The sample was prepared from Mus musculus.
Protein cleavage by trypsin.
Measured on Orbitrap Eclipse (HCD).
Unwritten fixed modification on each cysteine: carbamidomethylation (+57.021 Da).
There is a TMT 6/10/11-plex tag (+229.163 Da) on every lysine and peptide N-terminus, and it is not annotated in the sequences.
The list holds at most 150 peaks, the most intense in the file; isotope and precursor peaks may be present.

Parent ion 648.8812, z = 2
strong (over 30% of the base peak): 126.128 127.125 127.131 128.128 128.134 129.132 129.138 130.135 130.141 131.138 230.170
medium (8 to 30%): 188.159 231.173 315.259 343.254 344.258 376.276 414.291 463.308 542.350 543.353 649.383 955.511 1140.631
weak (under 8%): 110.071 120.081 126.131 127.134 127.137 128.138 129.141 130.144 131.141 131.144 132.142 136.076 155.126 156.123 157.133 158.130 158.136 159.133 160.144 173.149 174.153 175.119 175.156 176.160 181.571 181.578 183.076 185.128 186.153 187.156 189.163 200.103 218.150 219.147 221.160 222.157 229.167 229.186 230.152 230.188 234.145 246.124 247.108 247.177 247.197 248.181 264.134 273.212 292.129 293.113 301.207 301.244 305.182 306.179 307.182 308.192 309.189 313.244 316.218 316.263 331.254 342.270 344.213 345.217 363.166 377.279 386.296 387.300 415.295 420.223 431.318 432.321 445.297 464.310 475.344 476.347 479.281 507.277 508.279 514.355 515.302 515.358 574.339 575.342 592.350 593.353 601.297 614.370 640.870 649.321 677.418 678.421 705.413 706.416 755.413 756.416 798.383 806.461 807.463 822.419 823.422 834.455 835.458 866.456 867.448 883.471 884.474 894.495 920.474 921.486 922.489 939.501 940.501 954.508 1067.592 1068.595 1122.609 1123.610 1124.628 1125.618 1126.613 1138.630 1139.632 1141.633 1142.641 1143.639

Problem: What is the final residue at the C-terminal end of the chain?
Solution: K, lysine.

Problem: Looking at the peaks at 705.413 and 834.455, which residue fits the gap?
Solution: A residue mass of 129.043, that of glutamate (E), matches the observed gap of 129.042.

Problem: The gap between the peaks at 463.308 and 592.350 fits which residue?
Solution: Spacing 129.042 -> glutamate (E), residue mass 129.043.

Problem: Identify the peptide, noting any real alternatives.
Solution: LAQYESK
Estimated confidence: confident
Runners-up: nothing close

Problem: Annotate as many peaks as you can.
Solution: 376.276 (y1 +K), 463.308 (y2 +S), 592.350 (y3 +E), 755.413 (y4 +Y), 883.471 (y5 +Q), 954.508 (y6 +A), 343.254 (b1 +L), 414.291 (b2 +A), 542.350 (b3 +Q), 705.413 (b4 +Y), 834.455 (b5 +E), 445.297 (y2-H2O), 574.339 (y3-H2O), 315.259 (a1), 386.296 (a2), 514.355 (a3), 677.418 (a4), 806.461 (a5), 363.166 (internal-AQY), 136.076 (immonium Y), 230.170 (tag ion), 126.128 (reporter), 126.131 (reporter), 127.125 (reporter), 127.131 (reporter), 127.134 (reporter), 127.137 (reporter), 128.128 (reporter), 128.134 (reporter), 128.138 (reporter), 129.132 (reporter), 129.138 (reporter), 129.141 (reporter), 130.135 (reporter), 130.141 (reporter), 130.144 (reporter), 131.138 (reporter), 131.141 (reporter), 131.144 (reporter), 132.142 (reporter isotope), 231.173 (tag ion isotope), 316.263 (a1 isotope), 344.258 (b1 isotope), 377.279 (y1 isotope), 387.300 (a2 isotope), 415.295 (b2 isotope), 464.310 (y2 isotope), 515.358 (a3 isotope), 543.353 (b3 isotope), 575.342 (y3-H2O isotope), 593.353 (y3 isotope)

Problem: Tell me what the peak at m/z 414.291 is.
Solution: It is b2 at m/z 414.291: the first 2 residues (LA), charge 1+.

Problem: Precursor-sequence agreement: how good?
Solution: The calculated value is m/z 648.8818, and the resulting error is -1.0 ppm.

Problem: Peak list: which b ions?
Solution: b1, b2, b3, b4 and b5.

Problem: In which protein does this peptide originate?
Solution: Elongation factor 1-beta (Eef1b, O70251), residues 123 to 129; number of other genes with the same peptide: 1.